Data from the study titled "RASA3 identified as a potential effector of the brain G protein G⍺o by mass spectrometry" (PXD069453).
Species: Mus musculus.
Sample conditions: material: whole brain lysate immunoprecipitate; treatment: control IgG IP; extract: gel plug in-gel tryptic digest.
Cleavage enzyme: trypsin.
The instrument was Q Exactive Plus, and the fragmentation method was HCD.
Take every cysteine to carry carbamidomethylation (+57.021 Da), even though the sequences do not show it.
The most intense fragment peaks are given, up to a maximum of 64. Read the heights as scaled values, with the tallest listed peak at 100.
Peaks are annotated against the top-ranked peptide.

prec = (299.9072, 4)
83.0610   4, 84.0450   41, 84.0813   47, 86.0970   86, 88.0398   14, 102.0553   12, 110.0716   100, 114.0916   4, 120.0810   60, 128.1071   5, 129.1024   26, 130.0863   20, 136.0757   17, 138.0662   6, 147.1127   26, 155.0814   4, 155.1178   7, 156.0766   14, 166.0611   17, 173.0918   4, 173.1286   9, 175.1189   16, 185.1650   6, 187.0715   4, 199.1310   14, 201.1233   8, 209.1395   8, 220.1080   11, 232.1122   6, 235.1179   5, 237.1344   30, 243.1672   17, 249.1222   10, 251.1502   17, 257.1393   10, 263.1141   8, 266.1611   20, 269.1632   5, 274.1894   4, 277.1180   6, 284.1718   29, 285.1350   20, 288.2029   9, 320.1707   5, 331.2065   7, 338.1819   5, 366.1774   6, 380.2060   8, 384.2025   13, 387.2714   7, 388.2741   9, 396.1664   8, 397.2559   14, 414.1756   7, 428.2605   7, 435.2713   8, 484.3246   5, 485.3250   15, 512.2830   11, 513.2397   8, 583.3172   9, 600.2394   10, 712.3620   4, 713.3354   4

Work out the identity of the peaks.
147.11 is y1 +K; 284.17 is y2 +H; 397.26 is y3 +L; 199.13 is y3^2; 512.28 is y4 +D; 583.32 is y5 +A; 712.36 is y6 +E; 201.12 is b2 +TV; 338.18 is b3 +H; 129.10 is y1-H2O; 130.09 is y1-NH3; 266.16 is y2-H2O; 320.17 is b3-H2O; 173.13 is a2; 187.07 is int AD; 209.14 is int VH-CO; 237.13 is int VH; 249.12 is int FE-CO; 251.15 is int LH; 257.14 is int HF-CO; 277.12 is int FE; 285.14 is int HF; 366.18 is int DLH; 384.20 is int VHF; 396.17 is int HFE-H2O; 414.18 is int HFE; 84.05 is imm(E-H2O); 84.08 is imm(K-NH3); 86.10 is imm(L/I); 88.04 is imm(D); 102.06 is imm(E); 110.07 is imm(H); 120.08 is imm(F)

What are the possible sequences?
TVHFEADLHK, 0.99

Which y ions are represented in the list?
y1, y2, y3, y4, y5 and y6.